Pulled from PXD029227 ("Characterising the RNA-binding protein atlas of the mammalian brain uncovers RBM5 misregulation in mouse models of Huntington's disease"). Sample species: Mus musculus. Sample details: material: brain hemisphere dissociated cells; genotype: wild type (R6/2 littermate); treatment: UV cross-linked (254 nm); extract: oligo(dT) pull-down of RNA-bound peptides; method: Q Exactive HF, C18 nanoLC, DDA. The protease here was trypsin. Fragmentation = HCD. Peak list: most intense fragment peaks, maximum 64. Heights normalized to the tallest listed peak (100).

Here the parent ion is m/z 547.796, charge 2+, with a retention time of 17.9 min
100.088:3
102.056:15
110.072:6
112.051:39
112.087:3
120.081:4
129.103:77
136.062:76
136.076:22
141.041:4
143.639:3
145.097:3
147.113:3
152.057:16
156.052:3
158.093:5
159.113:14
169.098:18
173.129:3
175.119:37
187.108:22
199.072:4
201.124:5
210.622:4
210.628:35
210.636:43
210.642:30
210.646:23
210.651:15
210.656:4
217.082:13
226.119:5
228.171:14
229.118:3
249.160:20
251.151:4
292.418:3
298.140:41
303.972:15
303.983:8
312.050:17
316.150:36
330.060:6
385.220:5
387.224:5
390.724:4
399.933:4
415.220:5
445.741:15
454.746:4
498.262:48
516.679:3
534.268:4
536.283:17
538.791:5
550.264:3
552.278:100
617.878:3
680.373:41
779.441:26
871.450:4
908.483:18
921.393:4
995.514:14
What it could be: {"VSEVKP(+15.99)TYR": "70%", "other": "30%"}
Neutral mass: 1093.577 Da
Labelled peaks:
* 552.278 = y4
* 498.262 = y8 2+
* 298.140 = b3-H2O
* 680.373 = y5
* 175.119 = y1
* 316.150 = b3
* 779.441 = y6
* 187.108 = b2
* 136.076 = imm. Y
* 908.483 = y7
* 169.098 = b2-H2O
* 445.741 = y7-H2O 2+
* 102.056 = imm. E
* 995.514 = y8
* 159.113 = a2
* 228.171 = int VK
* 217.082 = int SE
* 538.791 = precursor-H2O 2+
* 201.124 = int EV-CO
* 387.224 = a4
* 158.093 = y1-NH3
* 415.220 = b4
* 534.268 = y4-H2O
* 199.072 = int SE-H2O
* 454.746 = y7 2+
* 229.118 = int EV
* 112.087 = imm. R-NH3